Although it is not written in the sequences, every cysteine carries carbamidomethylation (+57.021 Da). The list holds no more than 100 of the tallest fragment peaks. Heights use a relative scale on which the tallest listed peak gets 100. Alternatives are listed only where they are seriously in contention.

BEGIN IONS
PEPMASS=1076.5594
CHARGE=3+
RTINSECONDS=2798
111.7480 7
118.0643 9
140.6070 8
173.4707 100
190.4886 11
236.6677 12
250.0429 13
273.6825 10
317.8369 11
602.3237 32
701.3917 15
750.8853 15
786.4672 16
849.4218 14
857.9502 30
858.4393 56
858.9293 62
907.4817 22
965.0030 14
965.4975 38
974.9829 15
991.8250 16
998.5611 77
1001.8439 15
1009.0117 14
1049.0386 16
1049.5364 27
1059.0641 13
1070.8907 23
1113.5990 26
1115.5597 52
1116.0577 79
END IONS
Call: AAINPDNLRPTHLSVDVDSVDPSIVPATGTR
Confidence: 0.90
Could also be: none close
PTMs: none
Calculated mass: 3226.6582 Da
Precursor mass error: -0.6 ppm
Matched intensity: 55%
Bonds covered: 9 of 30
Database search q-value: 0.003
Protein: Arginase (SJAG_03398, B6K445)
Residues: 225-255
Cleavage: one end was not made by the enzyme
Ions assigned:
ion	m/z
y6	602.3237
y7	701.3917
b14(2+)	750.8853
b16-NH3(2+)	849.4218
b16(2+)	857.9502
b17(2+)	907.4817
b18(2+)	965.0030
b9	965.4975
y10	998.5611
b20-H2O(2+)	1049.0386
b20-NH3(2+)	1049.5364
precursor-NH3(3+)	1070.8907
y11	1113.5990
b21(2+)	1115.5597
b21(2+) iso1	1116.0577

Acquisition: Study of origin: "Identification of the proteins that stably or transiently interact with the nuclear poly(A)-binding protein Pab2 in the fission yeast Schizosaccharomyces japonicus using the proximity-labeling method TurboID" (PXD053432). Species of origin: Schizosaccharomyces japonicus. Conditions of this sample: material: vegetative cells; genotype: Pab2-TurboID fusion; treatment: bait: Pab2-TurboID proximity labeling; extract: streptavidin enrichment of biotinylated proteins. Proteolytic enzyme: trypsin. Fragmentation was carried out by HCD, with Orbitrap Fusion as the instrument.